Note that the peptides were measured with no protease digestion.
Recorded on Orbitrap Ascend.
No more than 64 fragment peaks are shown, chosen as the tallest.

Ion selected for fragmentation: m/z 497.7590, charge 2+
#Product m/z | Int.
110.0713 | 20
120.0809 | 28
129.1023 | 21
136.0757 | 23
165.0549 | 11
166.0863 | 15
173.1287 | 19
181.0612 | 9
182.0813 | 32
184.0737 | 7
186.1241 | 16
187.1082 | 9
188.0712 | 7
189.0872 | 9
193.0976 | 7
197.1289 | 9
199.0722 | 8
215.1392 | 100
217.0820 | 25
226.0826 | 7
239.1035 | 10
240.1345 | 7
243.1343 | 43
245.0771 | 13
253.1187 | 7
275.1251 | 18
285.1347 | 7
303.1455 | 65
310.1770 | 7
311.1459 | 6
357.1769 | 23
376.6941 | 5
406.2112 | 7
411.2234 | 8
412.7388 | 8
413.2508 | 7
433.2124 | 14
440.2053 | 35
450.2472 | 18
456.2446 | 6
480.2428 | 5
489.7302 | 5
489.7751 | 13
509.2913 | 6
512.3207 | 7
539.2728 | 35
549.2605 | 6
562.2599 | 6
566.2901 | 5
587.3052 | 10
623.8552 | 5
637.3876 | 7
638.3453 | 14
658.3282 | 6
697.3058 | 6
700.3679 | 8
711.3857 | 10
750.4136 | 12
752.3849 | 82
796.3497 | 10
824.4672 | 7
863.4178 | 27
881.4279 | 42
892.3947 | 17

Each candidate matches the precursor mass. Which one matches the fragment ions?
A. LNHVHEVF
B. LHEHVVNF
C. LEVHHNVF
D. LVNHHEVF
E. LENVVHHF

The answer is E, LENVVHHF. b and y ions matched: 2 for A, 2 for B, 6 for C, 2 for D and 11 for E.

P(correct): 99%
Peak identities: y_1 166.0863, y_2 303.1455, y_3 440.2053, y_4 539.2728, y_5 638.3453, y_6 752.3849, y_6^2 376.6941, y_7 881.4279, b_2 243.1343, b_3 357.1769, b_4 456.2446, y_2-18 285.1347, y_7-18 863.4178, b_7-18^2 406.2112, a_2 215.1392, HH internal 275.1251, NVVH internal 450.2472, immonium H 110.0713, immonium F 120.0809